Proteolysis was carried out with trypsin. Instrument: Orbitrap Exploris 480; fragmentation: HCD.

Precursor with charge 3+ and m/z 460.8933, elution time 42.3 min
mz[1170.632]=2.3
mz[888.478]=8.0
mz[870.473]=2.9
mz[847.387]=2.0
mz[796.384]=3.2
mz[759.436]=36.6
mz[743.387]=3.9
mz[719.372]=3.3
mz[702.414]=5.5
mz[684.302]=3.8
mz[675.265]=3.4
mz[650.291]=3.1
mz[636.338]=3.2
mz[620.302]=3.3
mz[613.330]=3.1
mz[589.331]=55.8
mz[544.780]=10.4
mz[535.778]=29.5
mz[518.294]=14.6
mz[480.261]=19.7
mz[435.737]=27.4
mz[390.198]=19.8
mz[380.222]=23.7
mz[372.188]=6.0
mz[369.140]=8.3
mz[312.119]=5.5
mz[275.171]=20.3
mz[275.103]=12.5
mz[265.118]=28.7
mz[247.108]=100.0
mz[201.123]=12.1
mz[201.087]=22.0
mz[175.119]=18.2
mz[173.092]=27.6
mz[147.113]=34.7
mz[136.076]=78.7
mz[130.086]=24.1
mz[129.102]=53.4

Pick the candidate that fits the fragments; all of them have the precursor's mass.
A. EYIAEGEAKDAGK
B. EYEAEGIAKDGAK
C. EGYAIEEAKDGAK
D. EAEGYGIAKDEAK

EYEAEGIAKDGAK, option B.

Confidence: near certain, 99%
Interpreted peaks:
m/z 129.102: y1-18
m/z 130.086: y1-17
m/z 136.076: imm Y
m/z 147.113: y1
m/z 173.092: internal-EA-28
m/z 201.087: internal-EA
m/z 201.123: y2-17
m/z 265.118: a2
m/z 275.103: b2-18
m/z 275.171: y3
m/z 372.188: y4-18
m/z 380.222: y8^2
m/z 390.198: y4
m/z 435.737: y9-18^2
m/z 480.261: y10^2
m/z 518.294: y5
m/z 535.778: y11-18^2
m/z 544.780: y11^2
m/z 589.331: y6
m/z 702.414: y7
m/z 759.436: y8
m/z 870.473: y9-18
m/z 888.478: y9